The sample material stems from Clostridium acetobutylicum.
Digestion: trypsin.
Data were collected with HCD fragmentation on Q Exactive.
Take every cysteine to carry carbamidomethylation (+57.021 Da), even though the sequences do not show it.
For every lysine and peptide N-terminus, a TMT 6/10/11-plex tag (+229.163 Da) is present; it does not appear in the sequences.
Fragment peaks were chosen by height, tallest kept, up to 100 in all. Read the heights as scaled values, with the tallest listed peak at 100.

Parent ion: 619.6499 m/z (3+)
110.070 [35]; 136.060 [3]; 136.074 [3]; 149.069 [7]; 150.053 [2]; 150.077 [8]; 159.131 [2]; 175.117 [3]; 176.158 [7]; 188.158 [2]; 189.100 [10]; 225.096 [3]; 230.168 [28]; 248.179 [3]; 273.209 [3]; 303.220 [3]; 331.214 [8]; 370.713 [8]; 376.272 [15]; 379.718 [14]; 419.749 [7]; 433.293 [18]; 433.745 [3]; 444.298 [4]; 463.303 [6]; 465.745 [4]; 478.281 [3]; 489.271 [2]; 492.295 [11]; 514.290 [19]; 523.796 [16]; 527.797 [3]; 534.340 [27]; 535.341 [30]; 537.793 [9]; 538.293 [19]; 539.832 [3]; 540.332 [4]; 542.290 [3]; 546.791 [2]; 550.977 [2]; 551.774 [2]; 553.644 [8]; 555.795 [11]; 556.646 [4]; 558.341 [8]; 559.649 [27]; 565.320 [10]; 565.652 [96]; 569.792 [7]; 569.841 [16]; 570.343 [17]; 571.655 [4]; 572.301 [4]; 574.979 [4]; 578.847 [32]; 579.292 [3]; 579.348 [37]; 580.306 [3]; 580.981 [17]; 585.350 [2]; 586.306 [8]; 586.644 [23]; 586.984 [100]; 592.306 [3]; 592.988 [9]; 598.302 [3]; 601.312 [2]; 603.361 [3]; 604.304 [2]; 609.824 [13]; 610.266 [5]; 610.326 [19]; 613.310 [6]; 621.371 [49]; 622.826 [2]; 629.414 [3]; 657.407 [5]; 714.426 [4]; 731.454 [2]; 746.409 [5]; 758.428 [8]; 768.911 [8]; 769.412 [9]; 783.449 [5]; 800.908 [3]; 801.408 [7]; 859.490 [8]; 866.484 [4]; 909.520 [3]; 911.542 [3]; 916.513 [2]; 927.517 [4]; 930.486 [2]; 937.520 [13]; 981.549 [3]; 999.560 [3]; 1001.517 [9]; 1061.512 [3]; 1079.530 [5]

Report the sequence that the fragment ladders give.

The precursor ion at m/z 619.6499 carries charge 3+, so its neutral mass is 1855.928 Da.

Stepping through the y ions from the C-terminus, beginning from water plus a proton (19.018):
y1 376.272: +357.254 = K(+229.16)
y2 433.293: +57.021 = G
y3 534.340: +101.047 = T
y4 621.371: +87.031 = S
y5 758.428: +137.057 = H
How far from the last y ion to MH+? 1098.51 = unidentified residues

b-ion series, N-terminus onward, starting at 1.007 (a proton):
b1 331.214: +330.207 = T with the terminal +229.16
b2 444.298: +113.084 = L/I
b3 558.341: +114.043 = N
b4 657.407: +99.066 = V
b5 714.426: +57.019 = G

Joining the ladders at b 714.426 and y 758.428: 385.09 = unidentified residues

Result: TLNVG<gap 385.09>HSTGK, incomplete where a mass is shown. I and L are not distinguished.

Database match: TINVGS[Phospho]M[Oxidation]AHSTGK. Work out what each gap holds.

The gap of 385.09 is S[Phospho]M[Oxidation]A, calculated 385.071.
Whole peptide: calculated 1855.927 Da, measured 1855.928.

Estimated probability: 0.99
Ion assignments: 110.070 is immonium H, 230.168 is intact tag, 303.220 is a1, 331.214 is b1, 370.713 is y5-H2O²⁺, 376.272 is y1, 379.718 is y5²⁺, 433.293 is y2, 444.298 is b2, 534.340 is y3, 540.332 is b3-H2O, 551.774 is y9-H3PO4²⁺, 558.341 is b3, 569.792 is b9-H3PO4²⁺, 586.984 is prec-H3PO4³⁺, 601.312 is y10-H3PO4²⁺, 603.361 is y4-H2O, 610.266 is b9-NH3²⁺, 613.310 is b10-H3PO4²⁺, 621.371 is y4, 629.414 is a4, 657.407 is b4, 714.426 is b5, 758.428 is y5, 783.449 is b6-H3PO4, 930.486 is b7-H3PO4, 1001.517 is b8-H3PO4